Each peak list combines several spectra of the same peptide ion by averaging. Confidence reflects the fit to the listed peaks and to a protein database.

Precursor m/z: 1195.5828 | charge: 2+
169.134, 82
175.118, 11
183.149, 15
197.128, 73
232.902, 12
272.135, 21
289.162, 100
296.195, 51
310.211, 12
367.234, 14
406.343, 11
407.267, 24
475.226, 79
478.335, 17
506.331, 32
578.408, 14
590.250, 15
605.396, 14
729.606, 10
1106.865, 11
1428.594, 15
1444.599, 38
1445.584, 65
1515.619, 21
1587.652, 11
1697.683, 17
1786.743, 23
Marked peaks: 175.118 y1 +R | 289.162 y2 +N | 475.226 y4 +AD | 590.250 y5 +N(+0.98) | 1444.599 y12 | 1515.619 y13 +A | 197.128 b2 +VP | 310.211 b3 +L | 407.267 b4 +P | 506.331 b5 +V | 605.396 b6 +V | 272.135 y2-NH3 | 1697.683 y15-NH3 | 169.134 a2 | 478.335 a5 | 296.195 int. PVV | 367.234 int. PVVA | 1445.584 y12 isotope
Proposed sequence: VPLPVVAQAAPEQQEENN(+0.98)ADNR
ID confidence: secure, 98%
Modified residues: deamidation on N18
Elemental formula: C100H160N30O38
Share of listed intensity explained: 85%
Bond coverage: 11 of 21

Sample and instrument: Organism of origin: Escherichia coli. For these spectra the fragmentation method was HCD.